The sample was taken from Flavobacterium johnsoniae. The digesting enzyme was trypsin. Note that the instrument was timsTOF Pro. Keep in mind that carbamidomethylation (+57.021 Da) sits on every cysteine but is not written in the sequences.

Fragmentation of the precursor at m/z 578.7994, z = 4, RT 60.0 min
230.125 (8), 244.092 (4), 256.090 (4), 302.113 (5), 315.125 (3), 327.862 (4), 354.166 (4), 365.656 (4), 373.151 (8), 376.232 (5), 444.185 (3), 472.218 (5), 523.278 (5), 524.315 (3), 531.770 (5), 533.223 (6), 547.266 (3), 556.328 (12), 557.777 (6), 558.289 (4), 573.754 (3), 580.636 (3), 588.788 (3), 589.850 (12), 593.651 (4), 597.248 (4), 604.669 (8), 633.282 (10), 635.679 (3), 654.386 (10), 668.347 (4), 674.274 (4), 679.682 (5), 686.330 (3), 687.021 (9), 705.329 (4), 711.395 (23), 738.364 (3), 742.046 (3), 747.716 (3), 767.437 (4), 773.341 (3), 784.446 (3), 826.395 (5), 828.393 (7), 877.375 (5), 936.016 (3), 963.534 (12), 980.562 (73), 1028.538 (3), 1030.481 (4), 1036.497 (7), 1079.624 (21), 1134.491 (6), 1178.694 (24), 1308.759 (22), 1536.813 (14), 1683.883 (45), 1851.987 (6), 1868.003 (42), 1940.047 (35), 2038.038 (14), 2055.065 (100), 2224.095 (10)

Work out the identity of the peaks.
556.33 y4; 784.45 y6; 980.56 y8; 1079.62 y9; 1178.69 y10; 589.85 y10^2; 654.39 y11^2; 711.40 y12^2; 1536.81 y13; 1683.88 y14; 604.67 y15^3; 1940.05 y17; 2055.07 y18; 747.72 y19^3; 373.15 b3; 444.19 b4; 1134.49 b10; 963.53 y8-NH3; 1851.99 y16-NH3; 2038.04 y18-NH3; 2224.10 y19-NH3; 230.13 a2; 244.09 internal NE; 302.11 internal WD

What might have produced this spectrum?
AWDAGKFDNEVVPVEVPQRR, probability 99%

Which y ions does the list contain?
y4, y6, y8, y9, y10, y11, y12, y13, y14, y15, y17, y18 and y19.

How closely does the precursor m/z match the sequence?
The calculated m/z is 578.8000, so the error is -1.1 ppm.

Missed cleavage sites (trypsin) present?
Yes, 2; the enzyme did not cut after K6 and R19.

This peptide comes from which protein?
acetyl-CoA C-acetyltransferase (BKM63_22260, A0A1J7CIY0), residues 189 to 208; it is shared, with other genes numbering 1.